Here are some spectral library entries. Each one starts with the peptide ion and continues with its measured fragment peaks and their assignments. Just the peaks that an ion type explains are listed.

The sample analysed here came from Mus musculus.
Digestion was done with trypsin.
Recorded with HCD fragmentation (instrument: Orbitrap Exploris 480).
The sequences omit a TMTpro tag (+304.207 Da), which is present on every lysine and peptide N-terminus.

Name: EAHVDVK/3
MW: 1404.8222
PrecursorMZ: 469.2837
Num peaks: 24
181.109 6 internal-AH-CO
187.109 3 internal-VD-CO
209.104 8 internal-AH
209.141 3 internal-HV-CO
215.104 3 internal-VD
237.136 3 internal-HV
305.215 6 cleaved tag
321.682 41 b_3(2+)
352.163 4 internal-HVD
371.217 3 b_4(2+)
406.264 4 a_1
423.201 2 internal-AHVD
428.730 29 b_5(2+)
434.259 41 b_1
451.277 3 y_5(2+)
451.322 38 y_1
477.301 12 a_2
505.296 100 b_2
550.391 30 y_2
614.362 14 a_3
642.356 26 b_3
665.418 46 y_3
764.488 15 y_4
856.453 10 b_5
Match confidence: 99%

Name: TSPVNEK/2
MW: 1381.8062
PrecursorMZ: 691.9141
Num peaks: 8
406.265 32 b_1
451.323 100 y_1
493.297 48 b_2
580.366 56 y_2
689.422 27 b_4
694.408 60 y_3
803.460 27 b_5
890.530 42 y_5
Match confidence: 95%

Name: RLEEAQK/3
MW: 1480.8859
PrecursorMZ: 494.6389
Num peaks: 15
305.215 49 cleaved tag
352.227 40 b_3(2+)
416.749 58 b_4(2+)
451.322 100 y_1
516.296 42 b_6(2+)
557.376 73 b_2-NH3
562.355 39 y_2-NH3
579.381 55 y_2
650.420 45 y_3
686.419 80 b_3-NH3
815.463 60 b_4-NH3
832.490 46 b_4
886.500 40 b_5-NH3
1003.589 40 y_6-H2O
1031.585 61 b_6
Match confidence: 99%

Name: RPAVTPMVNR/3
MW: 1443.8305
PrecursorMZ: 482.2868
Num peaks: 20
158.093 12 y_1-NH3
169.098 14 internal-PA
175.120 72 y_1
229.102 12 internal-PM
271.176 22 b_2-NH3(2+)
272.136 14 y_2-NH3
308.667 16 y_5(2+)
406.261 13 b_5-H2O(2+)
415.267 24 b_5(2+)
519.272 13 y_4
529.313 36 b_7(2+)
578.848 12 b_8(2+)
599.302 12 y_5-NH3
612.381 35 b_3-NH3
616.326 73 y_5
711.452 11 b_4-NH3
717.374 30 y_6
816.443 17 y_7
887.481 9 y_8
984.533 100 y_9
Match confidence: 99%